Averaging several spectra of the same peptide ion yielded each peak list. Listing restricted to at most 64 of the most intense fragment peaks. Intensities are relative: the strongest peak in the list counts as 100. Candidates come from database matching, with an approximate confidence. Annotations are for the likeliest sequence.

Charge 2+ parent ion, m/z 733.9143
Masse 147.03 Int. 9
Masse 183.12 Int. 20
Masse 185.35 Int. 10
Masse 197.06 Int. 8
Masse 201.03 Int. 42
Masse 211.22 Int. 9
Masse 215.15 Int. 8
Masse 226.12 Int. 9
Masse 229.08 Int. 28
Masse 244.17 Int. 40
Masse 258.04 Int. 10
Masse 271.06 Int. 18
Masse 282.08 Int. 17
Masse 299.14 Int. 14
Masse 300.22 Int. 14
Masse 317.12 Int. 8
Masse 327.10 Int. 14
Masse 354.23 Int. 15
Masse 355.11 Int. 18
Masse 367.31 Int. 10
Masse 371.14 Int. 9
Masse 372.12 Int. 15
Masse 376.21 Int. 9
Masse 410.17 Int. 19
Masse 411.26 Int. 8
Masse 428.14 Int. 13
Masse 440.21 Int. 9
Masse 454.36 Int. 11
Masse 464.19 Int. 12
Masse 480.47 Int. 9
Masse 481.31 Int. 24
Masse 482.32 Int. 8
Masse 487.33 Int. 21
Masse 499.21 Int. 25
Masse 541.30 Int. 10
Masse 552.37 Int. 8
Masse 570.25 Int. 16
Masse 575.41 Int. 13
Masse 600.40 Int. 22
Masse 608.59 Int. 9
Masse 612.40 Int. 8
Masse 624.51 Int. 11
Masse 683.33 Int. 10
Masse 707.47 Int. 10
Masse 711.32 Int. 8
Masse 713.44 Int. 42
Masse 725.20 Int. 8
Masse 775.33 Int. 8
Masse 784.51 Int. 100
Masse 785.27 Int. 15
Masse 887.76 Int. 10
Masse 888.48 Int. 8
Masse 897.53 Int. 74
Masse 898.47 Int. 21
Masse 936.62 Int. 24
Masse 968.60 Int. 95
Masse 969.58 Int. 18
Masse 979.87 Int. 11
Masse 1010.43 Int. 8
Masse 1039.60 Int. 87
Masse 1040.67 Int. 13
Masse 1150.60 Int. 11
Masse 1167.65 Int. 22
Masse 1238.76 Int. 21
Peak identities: [(147.03, "y1+ +K"), (244.17, "y2+ +P"), (372.12, "y3+ +Q"), (487.33, "y4+ +D"), (600.40, "y5+ +I"), (713.44, "y6+ +L"), (784.51, "y7+ +A"), (897.53, "y8+ +I"), (968.60, "y9+ +A"), (1039.60, "y10+ +A"), (1167.65, "y11+ +Q"), (1238.76, "y12+ +A"), (229.08, "b2+ +EV"), (300.22, "b3+ +A"), (428.14, "b4+ +Q"), (499.21, "b5+ +A"), (570.25, "b6+ +A"), (683.33, "b7+ +I"), (612.40, "b12++"), (226.12, "y2-H2O+"), (354.23, "y3-H2O+"), (1150.60, "y11-NH3+"), (282.08, "b3-H2O+"), (410.17, "b4-H2O+"), (481.31, "b5-H2O+"), (552.37, "b6-H2O+"), (201.03, "a2+"), (725.20, "prec-H2O++"), (898.47, "y8+ isotope"), (969.58, "y9+ isotope"), (1040.67, "y10+ isotope")]
Potential peptides:
1. EVAQAAIALIDQPK	99%
Modified residues: none
Molecular formula: C65H111N17O21
Intensity explained: 70%
Protein: DNA topoisomerase 4 subunit A (parC, P0AFI2)
Order taken from the database: E1-V2

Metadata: This sample is of Escherichia coli origin. How were the ions fragmented? By HCD. The fragment scans are low resolution (about ±0.5 m/z).